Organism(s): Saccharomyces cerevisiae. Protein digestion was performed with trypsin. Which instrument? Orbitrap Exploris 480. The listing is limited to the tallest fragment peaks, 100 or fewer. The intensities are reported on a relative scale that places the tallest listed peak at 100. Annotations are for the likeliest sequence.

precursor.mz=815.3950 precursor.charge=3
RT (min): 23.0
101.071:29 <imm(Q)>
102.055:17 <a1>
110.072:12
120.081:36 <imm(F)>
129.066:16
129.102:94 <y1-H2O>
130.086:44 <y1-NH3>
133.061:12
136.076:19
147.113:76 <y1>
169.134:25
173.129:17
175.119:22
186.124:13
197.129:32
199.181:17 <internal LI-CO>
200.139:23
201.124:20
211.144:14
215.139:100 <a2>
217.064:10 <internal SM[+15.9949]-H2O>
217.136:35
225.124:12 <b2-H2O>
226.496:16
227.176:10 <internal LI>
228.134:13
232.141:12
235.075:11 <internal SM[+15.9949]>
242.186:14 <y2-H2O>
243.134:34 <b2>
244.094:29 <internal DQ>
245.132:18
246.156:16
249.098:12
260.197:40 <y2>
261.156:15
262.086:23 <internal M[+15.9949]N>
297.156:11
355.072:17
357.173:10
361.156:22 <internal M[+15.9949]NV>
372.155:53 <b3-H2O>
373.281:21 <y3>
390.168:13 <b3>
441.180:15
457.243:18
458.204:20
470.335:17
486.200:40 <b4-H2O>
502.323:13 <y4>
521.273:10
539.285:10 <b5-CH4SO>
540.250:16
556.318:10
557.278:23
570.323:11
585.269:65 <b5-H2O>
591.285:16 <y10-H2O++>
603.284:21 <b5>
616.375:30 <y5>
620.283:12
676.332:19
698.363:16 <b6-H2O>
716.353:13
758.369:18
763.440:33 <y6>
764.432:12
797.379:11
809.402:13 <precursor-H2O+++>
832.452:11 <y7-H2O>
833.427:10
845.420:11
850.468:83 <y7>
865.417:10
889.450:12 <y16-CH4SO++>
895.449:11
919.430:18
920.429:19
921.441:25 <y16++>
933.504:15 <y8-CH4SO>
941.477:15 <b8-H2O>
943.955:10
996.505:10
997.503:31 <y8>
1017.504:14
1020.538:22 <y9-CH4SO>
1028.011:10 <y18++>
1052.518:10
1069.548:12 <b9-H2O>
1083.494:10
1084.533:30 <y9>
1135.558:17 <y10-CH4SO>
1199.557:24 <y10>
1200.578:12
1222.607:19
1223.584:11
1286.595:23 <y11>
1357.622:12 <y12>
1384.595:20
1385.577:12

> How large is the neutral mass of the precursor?
It comes to 2443.163 Da, via (m/z − 1.00728) × 3.

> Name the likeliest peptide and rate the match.
EIM[+15.9949]NVLKDQASDSM[+15.9949]SFNELIK
Match confidence: very strong, 99%

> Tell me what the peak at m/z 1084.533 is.
The ion at m/z 1084.533 is y9, corresponding to the last 9 residues (SMSFNELIK), charge 1+.

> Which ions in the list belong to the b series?
b2, b3 and b5.